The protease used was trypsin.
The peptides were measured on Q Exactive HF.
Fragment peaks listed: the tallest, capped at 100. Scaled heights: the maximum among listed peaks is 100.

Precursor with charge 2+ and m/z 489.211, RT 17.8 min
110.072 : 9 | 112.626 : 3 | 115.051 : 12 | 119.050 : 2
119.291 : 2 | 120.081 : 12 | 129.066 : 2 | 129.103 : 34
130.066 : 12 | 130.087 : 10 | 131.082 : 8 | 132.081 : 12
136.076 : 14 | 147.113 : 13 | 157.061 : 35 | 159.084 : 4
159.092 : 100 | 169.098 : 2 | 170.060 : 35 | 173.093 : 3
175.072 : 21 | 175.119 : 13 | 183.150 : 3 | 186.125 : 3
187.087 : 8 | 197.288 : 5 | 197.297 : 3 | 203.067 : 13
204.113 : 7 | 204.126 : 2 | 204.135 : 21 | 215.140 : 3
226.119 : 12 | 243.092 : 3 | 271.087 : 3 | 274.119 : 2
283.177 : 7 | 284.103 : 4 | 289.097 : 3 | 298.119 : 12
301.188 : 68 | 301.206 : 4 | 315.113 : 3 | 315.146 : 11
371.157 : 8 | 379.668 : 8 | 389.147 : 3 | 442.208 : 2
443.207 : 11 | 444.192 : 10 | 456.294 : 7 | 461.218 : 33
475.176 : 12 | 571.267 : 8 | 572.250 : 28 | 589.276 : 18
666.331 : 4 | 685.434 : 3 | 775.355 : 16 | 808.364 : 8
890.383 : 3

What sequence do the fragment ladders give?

A precursor at m/z 489.211 with charge 2+ means a neutral mass of 976.407 Da.

The y ions, taken from the C-terminus, build up from water plus a proton (19.018):
y1 147.113: +128.095 = K
y2 204.135: +57.022 = G
y3 301.188: +97.053 = P
y4 461.218: +160.030 = C(+57.02)
y5 589.276: +128.058 = Q
y6 775.355: +186.079 = W
y7 890.383: +115.028 = D
What remains between the final y ion and the whole peptide (MH+)? 87.03 = S

The b ions, taken from the N-terminus, build up from a proton (1.007):
b2 203.067: +202.060 = possibly A + M, or D + S
b3 389.147: +186.080 = W

Matched peptide: SDWQC(cam)PGK. Calculated mass: 976.407 Da.

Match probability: 99%
Explained peaks:
147.113 y1
204.135 y2
301.188 y3
461.218 y4
589.276 y5
775.355 y6
890.383 y7
203.067 b2
389.147 b3
129.103 y1-H2O
130.087 y1-NH3
186.125 y2-H2O
283.177 y3-H2O
443.207 y4-H2O
444.192 y4-NH3
572.250 y5-NH3
379.668 y6-NH3(2+)
175.072 a2
289.097 internal-QC(cam)
315.113 internal-C(cam)PG
315.146 internal-WQ
475.176 internal-WQC(cam)
159.092 W immonium